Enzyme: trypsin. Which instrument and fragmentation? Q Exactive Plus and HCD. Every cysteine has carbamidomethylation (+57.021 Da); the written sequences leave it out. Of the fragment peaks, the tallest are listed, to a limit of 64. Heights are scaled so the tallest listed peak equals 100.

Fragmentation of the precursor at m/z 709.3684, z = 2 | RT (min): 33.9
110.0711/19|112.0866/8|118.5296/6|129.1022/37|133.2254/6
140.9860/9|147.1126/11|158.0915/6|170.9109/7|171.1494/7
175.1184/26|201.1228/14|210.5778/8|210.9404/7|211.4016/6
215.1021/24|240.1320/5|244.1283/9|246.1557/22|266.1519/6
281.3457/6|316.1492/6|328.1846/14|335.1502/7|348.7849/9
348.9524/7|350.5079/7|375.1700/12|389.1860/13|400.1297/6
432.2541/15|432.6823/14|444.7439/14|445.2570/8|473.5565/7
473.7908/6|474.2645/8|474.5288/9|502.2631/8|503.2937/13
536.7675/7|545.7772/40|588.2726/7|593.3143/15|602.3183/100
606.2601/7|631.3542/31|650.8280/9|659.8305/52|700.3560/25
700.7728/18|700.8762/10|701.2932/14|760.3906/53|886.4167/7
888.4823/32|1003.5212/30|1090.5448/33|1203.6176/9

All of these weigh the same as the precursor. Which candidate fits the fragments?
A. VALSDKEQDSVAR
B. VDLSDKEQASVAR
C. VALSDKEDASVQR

Option B. b and y ions matched: 4 for A, 17 for B and 2 for C.

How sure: 0.99
Fragment assignments: imm(R-NH3) 112.0866, y1-NH3 158.0915, y1 175.1184, int. LS 201.1228, b2 215.1021, int. DK 244.1283, y2 246.1557, int. DLS 316.1492, b3 328.1846, y4 432.2541, y8²⁺ 444.7439, y9²⁺ 502.2631, y5 503.2937, y10-H2O²⁺ 536.7675, y10²⁺ 545.7772, y11-H2O²⁺ 593.3143, y11²⁺ 602.3183, y6 631.3542, y12-H2O²⁺ 650.8280, y12²⁺ 659.8305, precursor-H2O²⁺ 700.3560, y7 760.3906, y8 888.4823, y9 1003.5212, y10 1090.5448, y11 1203.6176